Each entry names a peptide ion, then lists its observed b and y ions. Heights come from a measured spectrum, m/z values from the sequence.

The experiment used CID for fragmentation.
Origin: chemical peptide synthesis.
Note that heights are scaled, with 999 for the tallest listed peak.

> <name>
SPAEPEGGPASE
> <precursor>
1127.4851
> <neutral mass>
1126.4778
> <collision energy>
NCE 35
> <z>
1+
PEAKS
• 385.172|20 [b4]
• 403.182|40 [y4]
• 517.225|10 [y6]
• 611.267|90 [b6]
• 668.289|60 [b7]
• 725.310|200 [b8]
• 743.321|999 [y8]
• 872.363|80 [y9]
• 893.400|120 [b10]
• 943.400|40 [y10]
• 980.432|200 [b11]
• 1040.453|20 [y11]
END

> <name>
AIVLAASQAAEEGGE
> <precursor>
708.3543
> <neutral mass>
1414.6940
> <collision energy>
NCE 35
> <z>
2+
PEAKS
• 205.082|20 [y2]
• 262.103|140 [y3]
• 284.197|180 [b3]
• 391.146|300 [y4]
• 397.281|140 [b4]
• 468.318|330 [b5]
• 520.189|390 [y5]
• 539.355|659 [b6]
• 591.226|360 [y6]
• 626.387|509 [b7]
• 662.263|819 [y7]
• 754.446|649 [b8]
• 790.321|220 [y8]
• 825.483|400 [b9]
• 877.353|999 [y9]
• 896.520|529 [b10]
• 948.391|529 [y10]
• 1019.428|300 [y11]
• 1025.563|589 [b11]
• 1132.512|300 [y12]
• 1154.605|420 [b12]
• 1211.627|130 [b13]
• 1268.648|240 [b14]
END

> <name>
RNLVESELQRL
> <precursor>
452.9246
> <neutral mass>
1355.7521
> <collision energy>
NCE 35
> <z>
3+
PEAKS
• 242.156|40 [b4 2+]
• 265.176|70 [y4 2+]
• 288.203|80 [y2]
• 306.677|40 [b5 2+]
• 329.698|10 [y5 2+]
• 350.193|30 [b6 2+]
• 373.214|130 [y6 2+]
• 384.235|50 [b3]
• 414.714|220 [b7 2+]
• 416.262|270 [y3]
• 437.735|999 [y7 2+]
• 471.256|310 [b8 2+]
• 483.304|70 [b4]
• 529.346|260 [y4]
• 535.285|90 [b9 2+]
• 612.346|150 [b5]
• 613.336|290 [b10 2+]
• 658.388|30 [y5]
• 699.378|20 [b6]
• 745.420|40 [y6]
• 828.421|70 [b7]
• 874.463|20 [y7]
END

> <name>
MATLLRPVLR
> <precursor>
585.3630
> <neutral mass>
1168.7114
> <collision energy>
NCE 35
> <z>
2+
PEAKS
• 175.119|350 [y1]
• 203.085|100 [b2]
• 288.203|100 [y2]
• 304.133|190 [b3]
• 320.716|20 [y5 2+]
• 343.705|20 [b6 2+]
• 377.258|30 [y6 2+]
• 387.271|30 [y3]
• 392.231|40 [b7 2+]
• 417.217|60 [b4]
• 433.800|50 [y7 2+]
• 441.765|30 [b8 2+]
• 484.324|889 [y4]
• 498.307|80 [b9 2+]
• 519.843|90 [y9 2+]
• 530.301|50 [b5]
• 640.425|50 [y5]
• 686.402|350 [b6]
• 753.509|40 [y6]
• 783.455|20 [b7]
• 866.593|50 [y7]
• 882.523|150 [b8]
• 967.641|360 [y8]
• 995.607|999 [b9]
END

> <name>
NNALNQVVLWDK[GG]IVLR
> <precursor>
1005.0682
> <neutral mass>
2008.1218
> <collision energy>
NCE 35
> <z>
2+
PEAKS
• 288.203|20 [y2]
• 300.130|60 [b3]
• 387.271|160 [y3]
• 413.214|80 [b4]
• 500.355|80 [y4]
• 527.257|70 [b5]
• 578.846|20 [y8 2+]
• 628.380|60 [y9 2+]
• 655.316|80 [b6]
• 677.914|30 [y10 2+]
• 741.943|70 [y11 2+]
• 742.493|470 [y5]
• 754.384|120 [b7]
• 755.394|50 [b12 2+]
• 798.965|150 [y12 2+]
• 811.936|30 [b13 2+]
• 853.453|380 [b8]
• 855.507|200 [y13 2+]
• 857.520|629 [y6]
• 861.470|170 [b14 2+]
• 891.025|240 [y14 2+]
• 918.012|70 [b15 2+]
• 948.047|360 [y15 2+]
• 966.537|260 [b9]
• 1043.600|889 [y7]
• 1152.616|140 [b10]
• 1156.684|979 [y8]
• 1255.752|999 [y9]
• 1267.643|70 [b11]
• 1354.821|400 [y10]
• 1482.879|170 [y11]
• 1509.781|40 [b12]
• 1596.922|250 [y12]
• 1622.865|70 [b13]
• 1710.006|30 [y13]
• 1721.933|80 [b14]
• 1781.043|20 [y14]
• 1835.017|100 [b15]
END

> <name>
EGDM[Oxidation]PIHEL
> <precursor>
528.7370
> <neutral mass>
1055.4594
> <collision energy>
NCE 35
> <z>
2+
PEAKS
• 261.145|32 [y2]
• 378.191|42 [y6 2+]
• 398.203|510 [y3]
• 398.668|64 [b7 2+]
• 435.705|42 [y7 2+]
• 449.134|74 [b4]
• 463.190|181 [b8 2+]
• 464.216|42 [y8 2+]
• 511.287|213 [y4]
• 608.340|999 [y5]
• 659.271|32 [b6]
• 755.376|32 [y6]
• 796.329|32 [b7]
• 870.403|11 [y7]
• 925.372|11 [b8]
END

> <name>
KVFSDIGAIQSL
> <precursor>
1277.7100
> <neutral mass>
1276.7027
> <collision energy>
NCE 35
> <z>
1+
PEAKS
• 460.277|20 [y4]
• 462.271|20 [b4]
• 531.314|20 [y5]
• 577.298|160 [b5]
• 588.335|40 [y6]
• 690.382|400 [b6]
• 701.419|260 [y7]
• 747.404|120 [b7]
• 816.446|60 [y8]
• 818.441|500 [b8]
• 903.478|180 [y9]
• 931.525|999 [b9]
• 1050.547|40 [y10]
• 1059.583|460 [b10]
• 1146.615|200 [b11]
• 1149.615|20 [y11]
END

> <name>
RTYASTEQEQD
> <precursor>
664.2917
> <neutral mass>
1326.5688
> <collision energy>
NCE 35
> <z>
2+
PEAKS
• 258.156|80 [b2]
• 262.103|100 [y2]
• 340.672|40 [b6 2+]
• 391.146|70 [y3]
• 421.219|60 [b3]
• 492.257|310 [b4]
• 519.205|140 [y4]
• 533.744|340 [b9 2+]
• 579.289|290 [b5]
• 597.773|999 [b10 2+]
• 648.247|170 [y5]
• 680.336|180 [b6]
• 749.295|130 [y6]
• 809.379|380 [b7]
• 836.327|180 [y7]
• 907.364|70 [y8]
• 937.437|519 [b8]
• 1066.480|360 [b9]
• 1070.427|60 [y9]
• 1194.539|20 [b10]
END

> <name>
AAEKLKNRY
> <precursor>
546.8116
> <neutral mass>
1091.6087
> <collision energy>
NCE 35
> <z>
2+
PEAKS
• 182.081|57 [y1]
• 272.124|57 [b3]
• 321.203|19 [b6 2+]
• 338.182|57 [y2]
• 378.224|38 [b7 2+]
• 400.219|132 [b4]
• 411.253|434 [y6 2+]
• 452.225|415 [y3]
• 456.275|999 [b8 2+]
• 475.775|339 [y7 2+]
• 511.293|264 [y8 2+]
• 513.303|358 [b5]
• 580.320|811 [y4]
• 641.398|57 [b6]
• 693.404|886 [y5]
• 821.499|170 [y6]
• 911.542|19 [b8]
• 950.542|57 [y7]
END

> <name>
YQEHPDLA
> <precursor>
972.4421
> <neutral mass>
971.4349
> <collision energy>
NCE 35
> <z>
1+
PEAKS
• 415.219|90 [y4]
• 421.172|40 [b3]
• 552.278|110 [y5]
• 558.231|699 [b4]
• 655.283|30 [b5]
• 681.320|100 [y6]
• 770.310|400 [b6]
• 809.379|10 [y7]
• 883.394|999 [b7]
END

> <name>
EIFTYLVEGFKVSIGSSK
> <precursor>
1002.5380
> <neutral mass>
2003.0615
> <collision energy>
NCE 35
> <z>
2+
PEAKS
• 321.177|14 [y3]
• 378.198|71 [y4]
• 390.202|29 [b3]
• 476.777|14 [y9 2+]
• 491.250|71 [b4]
• 505.287|29 [y10 2+]
• 569.809|29 [y11 2+]
• 578.314|185 [y6]
• 619.343|43 [y12 2+]
• 654.313|43 [b5]
• 664.350|29 [b11 2+]
• 675.885|43 [y13 2+]
• 677.383|143 [y7]
• 713.884|29 [b12 2+]
• 757.401|128 [b13 2+]
• 767.397|100 [b6]
• 805.478|143 [y8]
• 807.940|157 [y15 2+]
• 813.943|157 [b14 2+]
• 842.453|43 [b15 2+]
• 866.466|999 [b7]
• 881.475|400 [y16 2+]
• 885.969|71 [b16 2+]
• 929.485|86 [b17 2+]
• 938.017|157 [y17 2+]
• 952.546|114 [y9]
• 1009.568|171 [y10]
• 1052.530|114 [b9]
• 1138.610|457 [y11]
• 1199.598|57 [b10]
• 1237.679|371 [y12]
• 1327.693|43 [b11]
• 1350.763|243 [y13]
• 1426.762|143 [b12]
• 1513.794|128 [b13]
• 1614.874|57 [y15]
• 1626.878|29 [b14]
• 1683.899|14 [b15]
• 1761.942|43 [y16]
• 1770.931|14 [b16]
• 1857.963|29 [b17]
END